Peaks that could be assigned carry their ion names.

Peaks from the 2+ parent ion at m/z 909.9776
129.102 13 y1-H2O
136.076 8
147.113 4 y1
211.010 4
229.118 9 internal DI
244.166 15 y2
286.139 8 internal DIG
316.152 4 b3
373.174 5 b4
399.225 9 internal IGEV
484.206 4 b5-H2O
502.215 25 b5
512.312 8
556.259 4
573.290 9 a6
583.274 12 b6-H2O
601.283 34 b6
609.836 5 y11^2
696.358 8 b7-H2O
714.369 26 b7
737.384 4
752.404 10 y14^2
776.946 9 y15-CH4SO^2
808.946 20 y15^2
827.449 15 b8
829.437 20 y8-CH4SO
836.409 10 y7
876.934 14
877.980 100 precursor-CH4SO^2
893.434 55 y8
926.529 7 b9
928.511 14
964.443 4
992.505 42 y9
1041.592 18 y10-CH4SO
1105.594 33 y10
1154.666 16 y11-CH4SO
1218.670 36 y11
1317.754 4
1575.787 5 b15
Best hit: SDIGEVILVGGM(ox)TRMPK
Match confidence: 0.55
Other candidates: SDIGEVILVGGMTRM(ox)PK (prob. 0.40)
Positional isomers that this scan does not fully resolve.
Protein match: Stress-70 protein, mitochondrial (Hspa9, P38647)
Position in protein: 378-394
Taxon: Mus musculus

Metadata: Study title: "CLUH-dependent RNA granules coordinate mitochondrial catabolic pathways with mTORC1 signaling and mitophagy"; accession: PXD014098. Derived from Mus musculus. The sample: material: primary hepatocytes; genotype: liver-specific Cluh knockout. The proteins had been digested by trypsin. Acquired on Q Exactive with HCD.